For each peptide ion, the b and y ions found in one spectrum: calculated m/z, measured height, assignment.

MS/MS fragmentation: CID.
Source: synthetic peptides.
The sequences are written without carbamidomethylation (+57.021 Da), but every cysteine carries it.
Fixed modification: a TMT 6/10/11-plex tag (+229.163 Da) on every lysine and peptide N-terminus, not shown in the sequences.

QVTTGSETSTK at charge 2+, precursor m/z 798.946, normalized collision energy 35
(1140.5946,999) y(9) | (1120.5684,639) b(9) | (477.3234,619) y(2) | (457.2972,539) b(2) | (620.3351,320) y(10)++ |
(376.2757,240) y(1) | (1221.6160,200) b(10) | (1239.6630,90) y(10) | (1039.5469,70) y(8) | (520.2771,50) y(8)++ |
(564.3555,30) y(3) | (558.3448,20) b(3) | (881.4777,10) y(6)

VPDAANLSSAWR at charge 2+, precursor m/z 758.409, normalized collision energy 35
(1187.5803,999) y(11) | (975.5007,480) y(9) | (329.2386,330) b(1) | (541.3184,310) b(3) | (606.2994,40) y(5) |
(797.4355,40) b(6) | (1155.6207,40) b(10) | (719.3835,30) y(6) | (833.4265,30) y(7) | (904.4636,30) y(8) |
(1341.7001,30) b(11) | (519.2674,20) y(4) | (594.2938,20) y(11)++ | (612.3555,20) b(4) | (683.3926,20) b(5) |
(910.5195,20) b(7) | (997.5516,20) b(8) | (1090.5276,20) y(10)

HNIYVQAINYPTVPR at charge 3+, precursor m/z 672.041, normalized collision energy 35
(871.9750,999) b(13)++ | (528.2954,849) b(7)++ | (723.3906,729) b(10)++ | (569.3406,689) y(5) | (641.8589,669) b(9)++ |
(846.4468,450) y(7) | (272.1717,410) y(2) | (492.7769,380) b(6)++ | (584.8375,380) b(8)++ | (732.4039,270) y(6) |
(959.5309,160) y(8) | (428.7476,120) b(5)++ | (379.2133,90) b(4)++ | (579.8170,90) y(10)++ | (856.4879,90) b(5) |
(1030.5680,90) y(9) | (629.3511,80) y(11)++ | (757.4194,70) b(4) | (594.3561,60) b(3) | (472.2878,50) y(4) |
(771.9169,50) b(11)++ | (822.4408,50) b(12)++ | (920.5014,40) b(14)++ | (1055.5835,40) b(7) | (1158.6266,40) y(10) |
(515.7877,30) y(9)++ | (710.8828,30) y(12)++ | (984.5464,30) b(6) | (285.1739,20) y(5)++ | (297.6817,20) b(3)++ |
(367.2291,20) b(1) | (371.2401,20) y(3) | (480.2691,20) y(8)++ | (481.2720,20) b(2) | (767.4248,20) y(13)++ |
(1168.6676,20) b(8) | (366.7056,10) y(6)++ | (423.7271,10) y(7)++ | (824.4463,10) y(14)++ | (1445.7739,10) b(10)

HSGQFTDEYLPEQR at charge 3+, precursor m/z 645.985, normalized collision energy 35
(704.3408,999) b(10)++ | (529.2729,759) y(4) | (566.2670,390) b(8)++ | (501.7458,320) b(7)++ | (805.4203,140) y(6) |
(303.1775,80) y(2) | (393.7084,70) b(5)++ | (444.2323,60) b(6)++ | (639.3412,60) b(4) | (265.1401,50) y(4)++ |
(320.1742,50) b(4)++ | (786.4096,50) b(5) | (1049.4899,50) y(8) | (642.3569,40) y(5) | (817.3884,40) b(12)++ |
(934.4629,40) y(7) | (881.4177,30) b(13)++ | (887.4573,30) b(6) | (321.6821,20) y(5)++ | (367.2291,20) b(1) |
(432.2201,20) y(3) | (511.2826,20) b(3) | (575.7724,20) y(9)++ | (1150.5375,20) y(9) | (1002.4843,10) b(7) |
(1131.5269,10) b(8) | (1407.6742,10) b(10)

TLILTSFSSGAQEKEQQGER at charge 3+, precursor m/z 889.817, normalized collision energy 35
(1056.0320,999) y(17)++ | (1169.1160,734) y(19)++ | (1112.5740,671) y(18)++ | (1247.1655,515) b(19)++ | (557.3860,500) b(3) |
(1026.0748,484) b(15)++ | (444.3019,390) b(2) | (999.4899,390) y(16)++ | (948.9661,359) y(15)++ | (670.4701,343) b(4) |
(617.3002,328) y(5) | (552.3040,281) y(7)++ | (831.9159,234) y(13)++ | (1154.1334,219) b(17)++ | (771.5178,203) b(5) |
(858.5498,203) b(6) | (331.2179,187) b(1) | (788.3998,187) y(12)++ | (905.4501,187) y(14)++ | (961.5536,187) b(14)++ |
(1103.6007,187) y(7) | (1232.6432,156) y(8) | (746.3428,140) y(6) | (744.8839,125) y(11)++ | (1090.1041,109) b(16)++ |
(1092.6503,109) b(8) | (716.3731,94) y(10)++ | (1564.8420,94) b(13) | (1182.6442,78) b(18)++ | (1307.7408,78) b(11) |
(489.2416,62) y(4) | (1005.6182,62) b(7) | (1360.7018,62) y(9) | (1488.7604,62) y(11) | (361.1830,47) y(3) |
(680.8546,47) y(9)++ | (1236.7037,47) b(10) | (1435.7994,47) b(12) | (1662.8245,47) y(13) | (616.8253,31) y(8)++ |
(1179.6823,31) b(9) | (1431.7389,31) y(10) | (1575.7925,31) y(12) | (1809.8928,31) y(14) | (1896.9249,31) y(15) |
(1997.9725,16) y(16)

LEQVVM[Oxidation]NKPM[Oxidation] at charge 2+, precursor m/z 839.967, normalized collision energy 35
(708.9179,999) b(8)++ | (798.4922,856) b(5) | (699.4238,285) b(4) | (472.2969,143) b(2) | (600.3555,143) b(3) |
(881.4422,143) y(5)

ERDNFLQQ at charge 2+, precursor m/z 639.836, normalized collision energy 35
(566.8011,999) b(7)++ | (630.3409,390) b(3) | (502.7718,200) b(6)++ | (1004.5363,130) b(6) | (1132.5948,120) b(7) |
(446.2297,50) b(5)++ | (891.4522,50) b(5) | (920.4584,50) y(7) | (359.2128,40) b(1) | (275.1350,30) y(2) |
(372.6955,30) b(4)++ | (388.2191,30) y(3) | (460.7329,30) y(7)++ | (744.3838,30) b(4) | (515.3139,20) b(2) |
(535.2875,20) y(4) | (649.3304,20) y(5)

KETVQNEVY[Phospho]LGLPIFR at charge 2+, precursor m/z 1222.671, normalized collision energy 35
(1158.6884,999) b(6) | (1157.6118,460) y(9) | (532.3242,250) y(4) | (916.5868,250) b(4) | (1913.0186,230) b(12) |
(1287.7308,220) b(7) | (587.4281,200) b(1) | (1058.5435,190) y(8) | (702.4297,180) y(6) | (815.5138,170) y(7) |
(1044.6454,170) b(5) | (1135.6155,160) b(15)++ | (871.9601,150) b(10)++ | (1386.7993,150) b(8) | (716.4707,130) b(2) |
(1400.6974,130) y(11) | (900.4709,120) b(11)++ | (1728.8721,110) y(14) | (1742.9130,110) b(10) | (1629.8290,100) b(9) |
(817.5184,90) b(3) | (1062.0813,80) b(14)++ | (957.0129,70) b(12)++ | (645.4083,60) y(5) | (1005.5393,60) b(13)++ |
(1286.6544,60) y(10) | (1627.8243,60) y(13) | (814.4158,50) y(13)++ | (693.9033,40) b(8)++ | (764.8816,30) y(12)++ |
(864.9396,30) y(14)++ | (929.4609,30) y(15)++ | (1799.9344,30) b(11) | (529.7754,20) y(8)++ | (700.8524,20) y(11)++ |
(1857.9147,20) y(15) | (435.2714,10) y(3) | (643.8309,10) y(10)++

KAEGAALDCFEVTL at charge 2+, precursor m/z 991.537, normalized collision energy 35
(825.9317,999) b(11)++ | (875.4659,390) b(12)++ | (925.9897,230) b(13)++ | (608.3290,220) y(5) | (761.4104,90) b(10)++ |
(1214.7145,90) b(8) | (687.8762,80) b(9)++ | (787.5078,50) b(3) | (915.5664,50) b(5) | (1099.6876,50) b(7) |
(550.3474,30) b(7)++ | (587.4281,30) b(1) | (844.5293,20) b(4) | (658.4652,10) b(2) | (1374.7451,10) b(9) |
(1521.8136,10) b(10) | (1650.8562,10) b(11)

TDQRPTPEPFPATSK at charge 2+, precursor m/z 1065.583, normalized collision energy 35
(842.9647,999) y(13)++ | (834.4332,589) b(13)++ | (976.5665,280) y(7) | (1154.6003,190) b(8) | (732.4453,160) y(5) |
(1667.8590,130) b(13) | (446.2448,120) b(2) | (1400.7623,120) y(11) | (1025.5577,110) b(7) | (626.3302,100) b(9)++ |
(1398.7214,90) b(10) | (1684.9220,90) y(13) | (879.5137,80) y(6) | (1202.6619,70) y(9) | (376.2757,60) y(1) |
(900.4781,60) y(14)++ | (730.4045,50) b(4) | (463.3078,40) y(2) | (778.9354,40) y(12)++ | (1754.8911,40) b(14) |
(564.3555,30) y(3) | (877.9492,30) b(14)++ | (1566.8114,30) b(12) | (331.2179,20) b(1) | (574.3034,20) b(3) |
(699.8644,20) b(10)++ | (748.3907,20) b(11)++ | (827.4573,20) b(5) | (928.5049,20) b(6) | (1556.8634,20) y(12) |
(783.9093,10) b(12)++ | (1303.7096,10) y(10) | (1799.9490,10) y(14)

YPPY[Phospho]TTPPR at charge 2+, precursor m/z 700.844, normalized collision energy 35
(1008.4550,999) y(8) | (393.2336,679) b(1) | (369.2245,110) y(3) | (504.7311,90) y(8)++ | (1032.4641,40) b(6) |
(911.4023,30) y(7) | (470.2722,10) y(4)

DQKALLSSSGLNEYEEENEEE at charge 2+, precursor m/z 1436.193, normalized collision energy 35
(1362.6663,999) b(20)++ | (1298.1449,759) b(19)++ | (1127.7189,749) b(6) | (1014.6348,689) b(5) | (1112.0809,649) b(16)++ |
(1176.6022,629) b(17)++ | (901.5507,599) b(4) | (1047.5596,519) b(15)++ | (1558.9205,320) b(11) | (1233.6237,310) b(18)++ |
(830.5136,290) b(3) | (1214.7509,270) b(7) | (983.0383,260) b(14)++ | (1802.0060,230) b(13) | (1388.8149,210) b(9) |
(1672.9634,180) b(12) | (1301.7830,170) b(8) | (836.9854,160) b(12)++ | (1965.0693,130) b(14) | (1744.6667,80) y(15) |
(779.9639,60) b(11)++ | (1445.8364,60) b(10) | (1199.4222,50) y(9) | (723.4219,40) b(10)++ | (778.2737,40) y(6) |
(1070.3796,40) y(8) | (1200.0686,40) y(19)++ | (1313.4652,30) y(10) | (1857.7509,30) y(16) | (473.2557,20) b(2) |
(907.3163,20) y(7) | (1264.0979,20) y(20)++ | (1483.5707,20) y(12) | (1970.8350,20) y(17) | (520.1885,10) y(4) |
(1570.6028,10) y(13) | (1657.6348,10) y(14)